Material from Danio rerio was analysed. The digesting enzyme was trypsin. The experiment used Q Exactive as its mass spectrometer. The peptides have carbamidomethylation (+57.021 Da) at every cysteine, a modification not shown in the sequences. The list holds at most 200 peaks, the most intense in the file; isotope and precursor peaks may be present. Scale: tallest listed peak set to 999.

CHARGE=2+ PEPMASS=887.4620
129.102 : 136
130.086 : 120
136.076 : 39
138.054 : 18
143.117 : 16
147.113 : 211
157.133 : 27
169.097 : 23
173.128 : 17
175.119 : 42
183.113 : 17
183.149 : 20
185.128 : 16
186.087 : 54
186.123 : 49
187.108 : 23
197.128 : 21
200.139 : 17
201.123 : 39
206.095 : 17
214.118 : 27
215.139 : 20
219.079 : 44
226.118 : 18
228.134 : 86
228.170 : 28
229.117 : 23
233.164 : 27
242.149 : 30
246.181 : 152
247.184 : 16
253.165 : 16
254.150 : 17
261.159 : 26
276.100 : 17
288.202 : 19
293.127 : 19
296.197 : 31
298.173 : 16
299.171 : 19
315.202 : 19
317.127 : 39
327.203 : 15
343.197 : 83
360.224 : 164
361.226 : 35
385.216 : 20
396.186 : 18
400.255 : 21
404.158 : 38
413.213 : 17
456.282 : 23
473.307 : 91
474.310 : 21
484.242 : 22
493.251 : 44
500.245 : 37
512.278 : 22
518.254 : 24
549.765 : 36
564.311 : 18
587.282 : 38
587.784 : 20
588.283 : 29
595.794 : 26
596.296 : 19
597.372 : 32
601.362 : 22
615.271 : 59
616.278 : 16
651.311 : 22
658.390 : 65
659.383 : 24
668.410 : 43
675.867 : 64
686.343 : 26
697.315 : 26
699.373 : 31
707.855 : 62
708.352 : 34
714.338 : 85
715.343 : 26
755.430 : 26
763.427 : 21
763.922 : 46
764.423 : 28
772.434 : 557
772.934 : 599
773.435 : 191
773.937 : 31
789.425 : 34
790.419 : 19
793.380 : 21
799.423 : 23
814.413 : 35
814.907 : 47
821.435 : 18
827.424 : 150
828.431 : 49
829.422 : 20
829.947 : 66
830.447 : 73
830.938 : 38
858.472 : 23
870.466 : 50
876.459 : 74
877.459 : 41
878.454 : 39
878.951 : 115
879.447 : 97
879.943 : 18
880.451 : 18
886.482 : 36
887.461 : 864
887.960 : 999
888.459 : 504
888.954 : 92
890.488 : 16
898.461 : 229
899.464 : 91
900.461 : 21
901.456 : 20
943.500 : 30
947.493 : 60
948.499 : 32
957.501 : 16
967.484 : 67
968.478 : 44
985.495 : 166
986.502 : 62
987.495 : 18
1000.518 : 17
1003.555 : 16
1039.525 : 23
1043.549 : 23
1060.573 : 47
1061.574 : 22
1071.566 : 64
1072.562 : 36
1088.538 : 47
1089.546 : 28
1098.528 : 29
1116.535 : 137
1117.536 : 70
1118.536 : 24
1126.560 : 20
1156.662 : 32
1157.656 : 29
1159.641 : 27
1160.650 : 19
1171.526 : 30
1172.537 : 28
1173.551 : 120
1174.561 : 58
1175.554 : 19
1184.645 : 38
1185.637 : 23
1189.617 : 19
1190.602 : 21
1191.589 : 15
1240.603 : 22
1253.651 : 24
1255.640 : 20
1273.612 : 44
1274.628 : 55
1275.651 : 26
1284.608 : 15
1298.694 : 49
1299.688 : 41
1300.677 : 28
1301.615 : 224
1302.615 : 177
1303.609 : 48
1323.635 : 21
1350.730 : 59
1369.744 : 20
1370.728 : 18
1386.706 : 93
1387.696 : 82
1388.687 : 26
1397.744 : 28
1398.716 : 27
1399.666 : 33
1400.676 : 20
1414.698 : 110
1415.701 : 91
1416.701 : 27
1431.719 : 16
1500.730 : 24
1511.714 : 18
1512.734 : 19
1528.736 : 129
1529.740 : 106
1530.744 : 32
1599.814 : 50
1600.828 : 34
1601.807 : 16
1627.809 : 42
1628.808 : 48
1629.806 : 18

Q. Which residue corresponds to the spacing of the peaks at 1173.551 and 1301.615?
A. Gap 128.064: glutamine (Q), residue mass 128.059.

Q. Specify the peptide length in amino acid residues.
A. 16 residues.

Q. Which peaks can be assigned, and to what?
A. 129.102: y1-H2O; 130.086: y1-NH3; 147.113: y1; 157.133: internal LA-CO; 185.128: internal LA; 186.087: internal GQ; 186.123: internal NV-CO; 200.139: internal LN-CO; 201.123: internal DL-CO; 214.118: internal NV; 219.079: internal SM; 228.134: internal LN; 228.170: y2-H2O; 229.117: internal DL; 242.149: internal QL; 246.181: y2; 247.184: y2 M+1; 276.100: internal SMG; 299.171: internal GQL; 317.127: internal MGQ; 327.203: internal LNV; 343.197: y3-NH3; 360.224: y3; 361.226: y3 M+1; 385.216: internal DLR; 404.158: internal SMGQ; 413.213: internal GQLN; 456.282: y4-NH3; 473.307: y4; 474.310: y4 M+1; 484.242: b9-H2O++; 493.251: b9++; 500.245: b4; 549.765: b10-H2O++; 587.282: b11++; 587.784: b11++ M+1; 588.283: b11++ M+2; 601.362: y5; 615.271: b5; 616.278: b5 M+1; 651.311: b12++; 658.390: y6; 686.343: a6; 697.315: b6-NH3; 707.855: b13++; 708.352: b13++ M+1; 714.338: b6; 715.343: b6 M+1; 763.427: y14-H2O++; 763.922: y14-NH3++; 764.423: y14-NH3++ M+1; 772.434: y14++; 772.934: y14++ M+1; 773.435: y14++ M+2; 773.937: y14++ M+3; 789.425: y7; 814.413: b15++; 821.435: y15-NH3++; 827.424: b7; 828.431: b7 M+1; 829.947: y15++; 830.447: y15++ M+1; 870.466: a8; 876.459: y8; 877.459: y8 M+1; 878.951: parent-NH3++; 879.447: parent-NH3++ M+1; 879.943: parent-NH3++ M+2; 880.451: parent-NH3++ M+3; 887.461: parent++; 887.960: parent++ M+1; 888.459: parent++ M+2; 888.954: parent++ M+3; 898.461: b8; 899.464: b8 M+1; 900.461: b8 M+2; 901.456: b8 M+3; 947.493: y9; 948.499: y9 M+1; 957.501: a9; 967.484: b9-H2O; 985.495: b9; 986.502: b9 M+1; 1043.549: y10-NH3; 1060.573: y10; 1061.574: y10 M+1; 1088.538: a10; 1089.546: a10 M+1; 1098.528: b10-H2O; 1116.535: b10; 1117.536: b10 M+1; 1118.536: b10 M+2; 1159.641: y11; 1160.650: y11 M+1; 1173.551: b11; 1174.561: b11 M+1; 1175.554: b11 M+2; 1273.612: a12; 1301.615: b12; 1302.615: b12 M+1; 1303.609: b12 M+2; 1386.706: a13; 1414.698: b13; 1415.701: b13 M+1; 1416.701: b13 M+2; 1511.714: b14-NH3; 1528.736: b14; 1529.740: b14 M+1; 1530.744: b14 M+2; 1599.814: a15; 1600.828: a15 M+1; 1627.809: b15; 1628.808: b15 M+1; 1629.806: b15 M+2

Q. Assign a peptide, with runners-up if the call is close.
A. DDLRDVLASMGQLNVK
Conf.: 99%
Not ruled out: none in contention

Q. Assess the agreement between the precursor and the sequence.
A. We calculate m/z 887.4618, so the error is +0.2 ppm.

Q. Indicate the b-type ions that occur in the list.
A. b4, b5, b6, b7, b8, b9, b10, b11, b12, b13, b14 and b15.

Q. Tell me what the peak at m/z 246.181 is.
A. m/z 246.181 = y2; the last 2 residues (VK), charge 1+.